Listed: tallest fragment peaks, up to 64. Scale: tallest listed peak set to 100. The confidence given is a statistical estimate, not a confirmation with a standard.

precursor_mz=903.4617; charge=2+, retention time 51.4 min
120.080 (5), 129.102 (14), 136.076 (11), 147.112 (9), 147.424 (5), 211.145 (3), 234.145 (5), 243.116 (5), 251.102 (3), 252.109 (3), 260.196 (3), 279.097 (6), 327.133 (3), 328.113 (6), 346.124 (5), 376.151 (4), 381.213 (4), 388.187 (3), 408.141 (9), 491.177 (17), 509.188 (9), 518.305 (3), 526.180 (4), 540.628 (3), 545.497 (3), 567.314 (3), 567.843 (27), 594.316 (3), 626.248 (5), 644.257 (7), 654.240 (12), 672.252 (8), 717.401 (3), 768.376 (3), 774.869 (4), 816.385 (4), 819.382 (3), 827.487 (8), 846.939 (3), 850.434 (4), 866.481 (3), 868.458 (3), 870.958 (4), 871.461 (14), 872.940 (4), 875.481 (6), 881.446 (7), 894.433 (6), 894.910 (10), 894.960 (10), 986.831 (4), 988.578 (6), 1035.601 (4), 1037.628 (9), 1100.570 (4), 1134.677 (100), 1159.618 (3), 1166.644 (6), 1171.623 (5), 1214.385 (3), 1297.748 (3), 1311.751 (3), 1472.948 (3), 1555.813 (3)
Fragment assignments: 129.102 = y1-H2O, 136.076 = Imm-Y, 147.112 = y1, 211.145 = internal PL, 251.102 = a2, 260.196 = y2, 279.097 = b2, 328.113 = internal DET-H2O, 346.124 = internal DET, 408.141 = b3, 491.177 = b4-H2O, 509.188 = b4, 567.843 = y10++, 644.257 = a5, 654.240 = b5-H2O, 672.252 = b5, 827.487 = y7, 894.960 = parent-NH3++, 1037.628 = y9, 1134.677 = y10, 1297.748 = y11
First choice: YDETYPPLPVEEIIK (near certain, 99%)
Mods: none; Formula: C85H128N16O27; Theoretical neutral mass: 1804.9135 Da; Mass error: -2.6 ppm; Share of listed intensity explained: 60%; Residues the ladder does not order: Y1-D2, P7-L8, P9-I13

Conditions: Sample conditions: run type: standard. Peptide fragmentation: HCD. Material: synthetic peptides.